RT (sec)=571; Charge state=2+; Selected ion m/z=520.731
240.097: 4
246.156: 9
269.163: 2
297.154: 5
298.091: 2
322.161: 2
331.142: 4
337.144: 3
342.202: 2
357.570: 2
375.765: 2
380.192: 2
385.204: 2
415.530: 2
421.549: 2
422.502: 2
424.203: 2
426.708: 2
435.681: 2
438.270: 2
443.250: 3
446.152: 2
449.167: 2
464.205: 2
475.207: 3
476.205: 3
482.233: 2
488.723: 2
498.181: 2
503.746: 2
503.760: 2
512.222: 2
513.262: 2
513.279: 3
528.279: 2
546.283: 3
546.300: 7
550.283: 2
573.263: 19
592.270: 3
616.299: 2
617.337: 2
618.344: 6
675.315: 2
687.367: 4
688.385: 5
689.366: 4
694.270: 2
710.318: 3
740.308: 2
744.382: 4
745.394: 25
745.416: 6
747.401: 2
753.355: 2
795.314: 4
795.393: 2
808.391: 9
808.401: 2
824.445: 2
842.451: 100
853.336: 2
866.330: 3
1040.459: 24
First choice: GIC(cam)HPDDAR
Estimated confidence: 90%
Not ruled out: -
Formula: C41H65N15O15S; Calculated mass: 1039.4505 Da; Bond coverage: 6 of 8; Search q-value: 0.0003; From protein: Lactate 2-monooxygenase (CCNA_01462, A0A0H3C9F1); Protein positions: 261-269; Protein's organism: Caulobacter vibrioides; Residues whose order the peaks leave open: G1-I2
Annotated peaks: y2+ 246.156 | b3+ 331.142 | y7++ 435.681 | y4+ 476.205 | p-NH3++ 512.222 | y5+ 573.263 | y6+ 710.318 | b7+ 795.314 | y7-NH3+ 853.336 | b8+ 866.330 | p+ 1040.459
Likely also present: AQPGAAATAQR/2 at m/z 521.27, with b3+ 297.154 | y5+ 546.300 | y6+ 617.337 | y8+ 745.394 | y9+ 842.451

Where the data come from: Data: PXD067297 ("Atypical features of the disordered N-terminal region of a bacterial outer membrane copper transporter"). Derived from Caulobacter vibrioides NA1000. Experimental condition: strain: NA1000; medium: PYE. Proteolytic enzyme: trypsin. For these measurements the instrument was timsTOF Pro.